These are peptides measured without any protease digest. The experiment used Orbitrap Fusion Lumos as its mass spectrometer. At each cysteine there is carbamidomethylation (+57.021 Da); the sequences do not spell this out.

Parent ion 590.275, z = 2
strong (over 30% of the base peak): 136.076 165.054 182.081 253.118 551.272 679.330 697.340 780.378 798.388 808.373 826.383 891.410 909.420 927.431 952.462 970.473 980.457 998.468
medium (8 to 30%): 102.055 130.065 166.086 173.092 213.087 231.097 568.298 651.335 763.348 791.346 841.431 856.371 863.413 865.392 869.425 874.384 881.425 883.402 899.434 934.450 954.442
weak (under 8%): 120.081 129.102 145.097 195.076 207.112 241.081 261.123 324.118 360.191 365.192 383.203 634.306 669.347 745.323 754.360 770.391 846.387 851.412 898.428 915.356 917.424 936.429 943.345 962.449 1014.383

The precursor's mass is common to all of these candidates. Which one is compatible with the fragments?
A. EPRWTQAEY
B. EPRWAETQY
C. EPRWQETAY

Candidate C, EPRWQETAY. Matched b and y ions: 5 for A, 3 for B and 7 for C.

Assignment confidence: high, 99%
What each peak is:
y1 182.081
y2 253.118
b3 383.203
b5 697.340
b6 826.383
b7 927.431
b8 998.468
b3-H2O 365.192
b4-H2O 551.272
b5-H2O 679.330
b6-H2O 808.373
b7-H2O 909.420
b8-H2O 980.457
a1 102.055
a5 669.347
a6 798.388
a7 899.434
a8 970.473
internal TA-CO 145.097
internal TA 173.092
internal ET-H2O 213.087
internal ET 231.097
internal PRWQ 568.298
imm. Y 136.076